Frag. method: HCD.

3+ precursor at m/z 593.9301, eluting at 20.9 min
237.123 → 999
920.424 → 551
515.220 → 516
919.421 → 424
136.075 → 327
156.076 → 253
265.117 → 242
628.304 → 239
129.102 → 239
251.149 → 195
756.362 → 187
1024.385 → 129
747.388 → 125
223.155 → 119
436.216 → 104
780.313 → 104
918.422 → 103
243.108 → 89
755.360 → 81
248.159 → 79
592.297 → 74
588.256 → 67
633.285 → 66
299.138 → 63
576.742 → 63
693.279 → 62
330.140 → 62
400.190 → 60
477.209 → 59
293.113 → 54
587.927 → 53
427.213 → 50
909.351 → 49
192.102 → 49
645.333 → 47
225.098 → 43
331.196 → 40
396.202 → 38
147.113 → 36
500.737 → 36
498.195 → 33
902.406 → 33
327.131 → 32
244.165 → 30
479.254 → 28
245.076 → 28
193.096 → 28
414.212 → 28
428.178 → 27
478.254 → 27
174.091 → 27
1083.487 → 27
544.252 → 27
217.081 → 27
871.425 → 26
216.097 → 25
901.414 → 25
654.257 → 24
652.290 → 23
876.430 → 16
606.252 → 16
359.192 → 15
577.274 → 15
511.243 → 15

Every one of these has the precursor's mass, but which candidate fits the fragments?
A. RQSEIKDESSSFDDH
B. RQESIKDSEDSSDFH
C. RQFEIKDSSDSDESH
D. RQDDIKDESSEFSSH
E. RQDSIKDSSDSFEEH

Selected: D, RQDDIKDESSEFSSH.

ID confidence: 99%
Identified fragments: 156.076: y1, 243.108: y2, 330.140: y3, 477.209: y4, 606.252: y5, 693.279: y6, 780.313: y7, 909.351: y8, 1024.385: y9, 576.742: y10^2, 633.285: y11^2, 400.190: b3, 515.220: b4, 628.304: b5, 871.425: b7, 436.216: b7^2, 500.737: b8^2, 544.252: b9^2, 652.290: b11^2, 225.098: y2-H2O, 498.195: b4-NH3, 427.213: b7-H2O^2, 587.927: p-H2O^3, 588.256: p-NH3^3